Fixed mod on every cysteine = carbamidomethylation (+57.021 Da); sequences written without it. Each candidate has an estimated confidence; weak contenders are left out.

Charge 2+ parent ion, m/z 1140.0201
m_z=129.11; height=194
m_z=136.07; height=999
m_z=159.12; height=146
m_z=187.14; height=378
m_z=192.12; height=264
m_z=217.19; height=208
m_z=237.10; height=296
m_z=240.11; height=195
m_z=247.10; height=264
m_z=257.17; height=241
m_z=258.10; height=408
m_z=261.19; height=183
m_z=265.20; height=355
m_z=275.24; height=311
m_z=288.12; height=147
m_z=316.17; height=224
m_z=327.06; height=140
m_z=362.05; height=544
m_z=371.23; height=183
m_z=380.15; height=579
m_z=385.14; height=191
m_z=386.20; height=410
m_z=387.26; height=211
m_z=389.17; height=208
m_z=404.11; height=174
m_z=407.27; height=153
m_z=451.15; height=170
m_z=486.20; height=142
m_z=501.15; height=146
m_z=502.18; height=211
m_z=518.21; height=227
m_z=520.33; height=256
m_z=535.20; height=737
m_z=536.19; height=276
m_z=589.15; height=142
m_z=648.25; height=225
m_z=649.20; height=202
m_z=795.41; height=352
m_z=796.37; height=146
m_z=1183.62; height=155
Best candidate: YTDVSSAADSVESTAFIMEQK
Conf.: high, 90%
Other possibilities: none
Formula: C97H151N23O38S | Calculated monoisotopic mass: 2278.0311 Da | Mass error: -2.4 ppm | Explained intensity: 54% | Bonds covered: 7 of 20 | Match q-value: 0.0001 | Organism: Homo sapiens | Neutral mass: 2278.026 Da | Residues the ladder does not order: Y1-T2, V4-V11, E12-F16, Q20-K21
Peak annotations:
m/z 129.11: y1-H2O
m/z 237.10: a2
m/z 247.10: b2-H2O
m/z 257.17: y2-H2O
m/z 258.10: y2-NH3
m/z 265.20: b2
m/z 275.24: y2
m/z 362.05: b3-H2O
m/z 380.15: b3
m/z 386.20: y3-H2O
m/z 404.11: y3
m/z 451.15: a4
m/z 518.21: y4-NH3
m/z 535.20: y4
m/z 536.19: y4 isotope
m/z 648.25: y5
m/z 795.41: y6 or b8
m/z 1183.62: y10

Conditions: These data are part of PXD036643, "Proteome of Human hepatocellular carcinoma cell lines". This sample is of Homo sapiens origin. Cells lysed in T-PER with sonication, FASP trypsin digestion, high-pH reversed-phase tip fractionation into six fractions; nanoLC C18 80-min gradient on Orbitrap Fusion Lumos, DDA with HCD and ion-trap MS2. Experimental condition: run type: fraction series; strain: HCCLM3; material: cultured cells; health: hepatocellular carcinoma; medium: DMEM with 10% fetal bovine serum; extract: whole-cell lysate tryptic peptides, high-pH reversed-phase fractionated; fraction: 3. The peptides result from digestion with trypsin. The fragments were produced by HCD. Fragment tolerance: 0.5 m/z.